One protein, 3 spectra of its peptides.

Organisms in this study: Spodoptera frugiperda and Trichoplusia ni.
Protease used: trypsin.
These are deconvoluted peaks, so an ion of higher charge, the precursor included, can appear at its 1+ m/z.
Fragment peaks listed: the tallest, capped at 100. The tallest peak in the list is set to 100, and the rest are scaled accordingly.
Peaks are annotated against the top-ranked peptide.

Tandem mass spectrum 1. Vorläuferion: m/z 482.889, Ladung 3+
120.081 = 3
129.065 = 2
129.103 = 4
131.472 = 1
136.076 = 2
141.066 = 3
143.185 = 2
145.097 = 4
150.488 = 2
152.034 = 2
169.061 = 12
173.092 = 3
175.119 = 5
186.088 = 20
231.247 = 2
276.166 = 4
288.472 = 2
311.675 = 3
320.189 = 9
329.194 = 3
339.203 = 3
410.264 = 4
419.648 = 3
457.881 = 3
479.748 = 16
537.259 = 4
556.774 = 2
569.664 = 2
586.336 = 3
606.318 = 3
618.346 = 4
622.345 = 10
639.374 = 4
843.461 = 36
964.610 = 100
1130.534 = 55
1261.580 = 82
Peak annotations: 175.119: y1, 329.194: y3, 639.374: y6, 320.189: y6^2, 843.461: y8, 479.748: y9^2, 537.259: y10^2, 1130.534: y11, 1261.580: y12, 186.088: b2, 622.345: y6-17, 311.675: y6-17^2, 169.061: b2-17, 120.081: imm(F)
Putative peptide: GQMGDDGFPGRPGR [very strong]

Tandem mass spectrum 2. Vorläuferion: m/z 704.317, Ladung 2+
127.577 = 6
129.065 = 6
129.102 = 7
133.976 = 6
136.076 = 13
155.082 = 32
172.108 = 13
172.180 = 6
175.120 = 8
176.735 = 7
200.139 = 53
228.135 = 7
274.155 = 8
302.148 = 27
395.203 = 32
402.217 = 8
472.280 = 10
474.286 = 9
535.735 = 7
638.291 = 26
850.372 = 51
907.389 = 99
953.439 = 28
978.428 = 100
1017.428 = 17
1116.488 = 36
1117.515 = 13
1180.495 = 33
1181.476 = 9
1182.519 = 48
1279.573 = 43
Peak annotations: 175.120: y1, 395.203: y3, 638.291: y6, 850.372: y8, 907.389: y9, 978.428: y10, 1182.519: y12, 1279.573: y13, 129.065: b2, 155.082: internal PG, 302.148: internal PGF, 136.076: imm(Y)
Putative peptide: GAPGFAGPDGADGYR [very strong]

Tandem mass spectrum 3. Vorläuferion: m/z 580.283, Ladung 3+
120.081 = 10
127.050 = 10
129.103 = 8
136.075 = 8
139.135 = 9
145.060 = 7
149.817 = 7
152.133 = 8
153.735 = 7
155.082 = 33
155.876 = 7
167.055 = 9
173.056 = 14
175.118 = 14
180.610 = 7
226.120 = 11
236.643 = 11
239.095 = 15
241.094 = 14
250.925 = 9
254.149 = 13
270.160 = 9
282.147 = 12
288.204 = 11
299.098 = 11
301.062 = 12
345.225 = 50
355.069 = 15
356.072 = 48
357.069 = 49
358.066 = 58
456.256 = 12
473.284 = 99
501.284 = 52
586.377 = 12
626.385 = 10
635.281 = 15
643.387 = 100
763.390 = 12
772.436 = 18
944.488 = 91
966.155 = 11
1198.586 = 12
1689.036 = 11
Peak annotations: 175.118: y1, 288.204: y2, 345.225: y3, 473.284: y4, 586.377: y5, 643.387: y6, 772.436: y7, 944.488: y9, 173.056: b2, 456.256: y4-17, 299.098: b4-18, 145.060: a2, 155.082: internal GP, 226.120: internal PQ, 254.149: internal GPV
Putative peptide: GDSGPQGPVGDEGLQGIR [very strong]

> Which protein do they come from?
Collagen alpha-1(IV) chain (LOC113501211, A0A7E5WD26, Trichoplusia ni).